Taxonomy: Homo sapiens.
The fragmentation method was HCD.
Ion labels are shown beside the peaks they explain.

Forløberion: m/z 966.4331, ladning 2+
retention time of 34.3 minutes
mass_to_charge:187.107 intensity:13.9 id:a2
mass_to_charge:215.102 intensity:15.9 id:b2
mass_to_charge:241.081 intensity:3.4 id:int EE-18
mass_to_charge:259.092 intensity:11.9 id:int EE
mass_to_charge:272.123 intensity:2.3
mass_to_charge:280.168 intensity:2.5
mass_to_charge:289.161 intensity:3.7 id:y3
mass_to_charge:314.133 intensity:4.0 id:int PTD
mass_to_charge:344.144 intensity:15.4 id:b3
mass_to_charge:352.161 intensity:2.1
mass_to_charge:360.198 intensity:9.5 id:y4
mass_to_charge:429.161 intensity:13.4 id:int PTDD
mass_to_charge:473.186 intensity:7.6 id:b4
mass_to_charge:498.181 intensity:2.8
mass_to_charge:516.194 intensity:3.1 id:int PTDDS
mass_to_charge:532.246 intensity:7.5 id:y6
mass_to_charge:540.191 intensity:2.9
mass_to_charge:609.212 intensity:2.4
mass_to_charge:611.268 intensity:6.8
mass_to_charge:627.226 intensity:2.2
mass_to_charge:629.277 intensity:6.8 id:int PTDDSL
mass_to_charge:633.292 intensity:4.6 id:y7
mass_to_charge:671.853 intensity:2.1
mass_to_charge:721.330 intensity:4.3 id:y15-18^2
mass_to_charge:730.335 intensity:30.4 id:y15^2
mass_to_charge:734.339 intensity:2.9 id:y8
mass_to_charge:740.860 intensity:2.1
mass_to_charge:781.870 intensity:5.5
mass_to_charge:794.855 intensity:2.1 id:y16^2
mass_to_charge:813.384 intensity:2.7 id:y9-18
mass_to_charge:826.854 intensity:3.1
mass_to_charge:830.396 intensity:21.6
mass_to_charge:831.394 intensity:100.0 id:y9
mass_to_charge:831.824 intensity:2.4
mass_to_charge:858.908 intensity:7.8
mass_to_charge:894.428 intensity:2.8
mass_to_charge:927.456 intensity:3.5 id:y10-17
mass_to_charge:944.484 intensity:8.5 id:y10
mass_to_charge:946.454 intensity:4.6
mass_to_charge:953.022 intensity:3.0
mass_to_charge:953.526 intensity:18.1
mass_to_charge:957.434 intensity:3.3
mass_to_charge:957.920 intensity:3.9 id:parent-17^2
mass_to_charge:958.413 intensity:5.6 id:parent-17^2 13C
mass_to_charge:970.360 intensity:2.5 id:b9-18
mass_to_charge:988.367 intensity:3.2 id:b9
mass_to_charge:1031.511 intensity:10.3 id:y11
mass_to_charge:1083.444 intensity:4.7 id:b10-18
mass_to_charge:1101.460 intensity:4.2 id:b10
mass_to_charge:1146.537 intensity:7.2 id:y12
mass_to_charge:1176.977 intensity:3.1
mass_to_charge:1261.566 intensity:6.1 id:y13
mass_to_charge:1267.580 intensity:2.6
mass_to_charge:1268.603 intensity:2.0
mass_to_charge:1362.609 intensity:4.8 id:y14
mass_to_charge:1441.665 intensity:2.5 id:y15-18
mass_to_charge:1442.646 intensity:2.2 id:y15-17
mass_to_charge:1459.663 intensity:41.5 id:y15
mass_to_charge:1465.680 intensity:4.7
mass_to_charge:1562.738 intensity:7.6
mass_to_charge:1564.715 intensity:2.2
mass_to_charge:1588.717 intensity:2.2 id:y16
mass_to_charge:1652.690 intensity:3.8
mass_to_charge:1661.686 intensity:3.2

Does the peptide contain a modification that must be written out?
No modification to report.

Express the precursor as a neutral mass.
The calculation (m/z − 1.00728) × 2 returns 1930.852 Da.

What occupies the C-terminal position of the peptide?
That is arginine (R).

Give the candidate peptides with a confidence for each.
DVEEPTDDSLPTTGDAGGR (90%)

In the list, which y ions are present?
y3, y4, y6, y7, y8, y9, y10, y11, y12, y13, y14, y15 and y16.

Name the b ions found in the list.
b2, b3, b4, b9 and b10.